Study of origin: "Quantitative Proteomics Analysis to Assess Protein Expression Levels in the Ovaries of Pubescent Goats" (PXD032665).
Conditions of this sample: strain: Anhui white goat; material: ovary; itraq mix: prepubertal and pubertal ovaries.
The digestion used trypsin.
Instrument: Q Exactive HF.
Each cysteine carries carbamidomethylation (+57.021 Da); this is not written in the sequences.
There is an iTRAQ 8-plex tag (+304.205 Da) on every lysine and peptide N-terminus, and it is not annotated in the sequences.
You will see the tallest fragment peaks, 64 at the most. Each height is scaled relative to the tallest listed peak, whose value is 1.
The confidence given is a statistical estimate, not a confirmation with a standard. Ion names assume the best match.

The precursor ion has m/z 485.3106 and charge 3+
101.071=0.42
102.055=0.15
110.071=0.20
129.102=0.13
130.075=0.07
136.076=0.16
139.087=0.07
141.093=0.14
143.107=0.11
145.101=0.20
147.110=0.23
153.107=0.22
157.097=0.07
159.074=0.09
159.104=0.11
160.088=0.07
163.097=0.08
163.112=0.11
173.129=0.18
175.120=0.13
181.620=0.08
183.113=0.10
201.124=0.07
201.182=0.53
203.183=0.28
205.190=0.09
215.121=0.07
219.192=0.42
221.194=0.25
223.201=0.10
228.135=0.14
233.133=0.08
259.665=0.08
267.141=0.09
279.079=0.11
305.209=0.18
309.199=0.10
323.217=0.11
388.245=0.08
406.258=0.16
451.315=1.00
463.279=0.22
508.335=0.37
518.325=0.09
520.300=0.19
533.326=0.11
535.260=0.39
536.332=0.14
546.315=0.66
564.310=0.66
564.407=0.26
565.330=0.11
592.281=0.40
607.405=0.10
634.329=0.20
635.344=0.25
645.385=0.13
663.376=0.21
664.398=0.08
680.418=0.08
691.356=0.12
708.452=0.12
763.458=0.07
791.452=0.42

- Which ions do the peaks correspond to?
  101.071	imm. Q
305.209	whole tag
406.258	b_1+
451.315	y_1+
463.279	b_2+
536.332	a_3+
546.315	b_3-H2O+
645.385	b_4-H2O+
763.458	a_5+
791.452	b_5+

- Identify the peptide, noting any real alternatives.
  TGTVQVLK (confident)

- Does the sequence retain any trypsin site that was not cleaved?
  None were missed.

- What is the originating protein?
  Microtubule actin crosslinking factor 1 (A0A8C2SJQ8), residues 6683 to 6690; the same sequence is also encoded elsewhere (other genes: 10).

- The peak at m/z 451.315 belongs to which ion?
  m/z 451.315, ion y_1+, the last residue (K), charge 1+.